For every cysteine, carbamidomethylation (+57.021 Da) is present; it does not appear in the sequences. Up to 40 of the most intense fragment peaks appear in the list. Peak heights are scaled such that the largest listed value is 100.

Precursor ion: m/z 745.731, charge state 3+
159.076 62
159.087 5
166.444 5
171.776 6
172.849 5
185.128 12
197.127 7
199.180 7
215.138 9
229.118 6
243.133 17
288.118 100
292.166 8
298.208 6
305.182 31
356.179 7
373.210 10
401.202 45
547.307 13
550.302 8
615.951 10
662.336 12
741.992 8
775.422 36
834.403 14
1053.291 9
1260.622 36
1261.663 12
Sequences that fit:
1. SAELIAVYKDEQIIDLESAK (confidence 90%)
PTMs: none
Intensity explained: 78%
Bond coverage: 8 of 19
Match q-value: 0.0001
Organism: Helicobacter pylori
Measured neutral mass: 2234.171 Da
Fragment annotation: b3 (288.12) | b2 (159.08) | b4 (401.20) | y11 (1260.62) | y7 (775.42) | y3 (305.18) | internal EL (243.13) | y5 (547.31) | internal IA (185.13) | y6 (662.34) | a4 (373.21) | internal EL-CO (215.14) | internal YK (292.17) | internal ID (229.12)

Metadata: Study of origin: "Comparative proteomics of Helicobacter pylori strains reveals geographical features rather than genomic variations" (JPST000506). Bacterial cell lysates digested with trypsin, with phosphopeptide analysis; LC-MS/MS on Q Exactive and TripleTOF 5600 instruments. Recorded for this sample: organism: Helicobacter pylori. The protease used was trypsin.